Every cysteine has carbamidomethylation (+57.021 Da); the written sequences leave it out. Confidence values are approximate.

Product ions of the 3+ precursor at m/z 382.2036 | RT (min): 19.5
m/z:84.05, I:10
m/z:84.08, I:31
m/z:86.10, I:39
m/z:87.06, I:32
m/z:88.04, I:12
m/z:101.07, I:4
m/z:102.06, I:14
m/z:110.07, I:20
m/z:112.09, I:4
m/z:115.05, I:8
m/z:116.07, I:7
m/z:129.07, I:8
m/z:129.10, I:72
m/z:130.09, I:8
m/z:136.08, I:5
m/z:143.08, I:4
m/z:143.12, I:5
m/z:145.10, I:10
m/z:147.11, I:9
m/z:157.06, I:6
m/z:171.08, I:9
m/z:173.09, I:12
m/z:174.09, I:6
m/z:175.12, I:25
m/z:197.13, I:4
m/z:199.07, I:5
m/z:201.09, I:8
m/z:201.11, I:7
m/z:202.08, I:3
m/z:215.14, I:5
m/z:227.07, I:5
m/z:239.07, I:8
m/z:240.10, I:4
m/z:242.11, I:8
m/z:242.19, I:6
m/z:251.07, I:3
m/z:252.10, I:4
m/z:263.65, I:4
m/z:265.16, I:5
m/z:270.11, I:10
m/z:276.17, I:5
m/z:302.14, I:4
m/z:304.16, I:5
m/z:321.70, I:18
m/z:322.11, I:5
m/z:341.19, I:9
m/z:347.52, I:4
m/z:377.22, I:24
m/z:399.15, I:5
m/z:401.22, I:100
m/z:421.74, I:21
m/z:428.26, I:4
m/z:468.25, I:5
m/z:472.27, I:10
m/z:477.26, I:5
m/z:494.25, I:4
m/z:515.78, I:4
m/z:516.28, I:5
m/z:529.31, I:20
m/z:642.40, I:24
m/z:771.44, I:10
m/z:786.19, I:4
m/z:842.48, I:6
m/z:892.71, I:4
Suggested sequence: NSTAELKPER - 0.99
Modified residues: none
Molecular formula: C47H81N15O18
Error: +0.5 ppm
Explained intensity: 62%
Backbone bonds with an ion: 9 of 9
Source protein: Homogentisate 1,2-dioxygenase (HGD, A0A671WHY1)
Observed mass: 1143.589 Da
Annotation: E-H2O immonium at 84.05, K-NH3 immonium at 84.08, L/I immonium at 86.10, a1+ at 87.06, E immonium at 102.06, R-NH3 immonium at 112.09, TA-CO internal at 145.10, TA internal at 173.09, a2+ at 174.09, y1+ at 175.12, AE internal at 201.09, y3++ at 201.11, b2+ at 202.08, LK internal at 242.19, y4++ at 265.16, TAE internal at 302.14, y2+ at 304.16, y5++ at 321.70, y6-H2O++ at 377.22, y3+ at 401.22, y7++ at 421.74, y8++ at 472.27, y9++ at 515.78, y9++ iso1 at 516.28, y4+ at 529.31, y5+ at 642.40, y6+ at 771.44, y7+ at 842.48

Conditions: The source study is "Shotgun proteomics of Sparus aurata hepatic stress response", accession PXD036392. The sample material stems from Sparus aurata. The digesting enzyme was trypsin. Run on Q Exactive.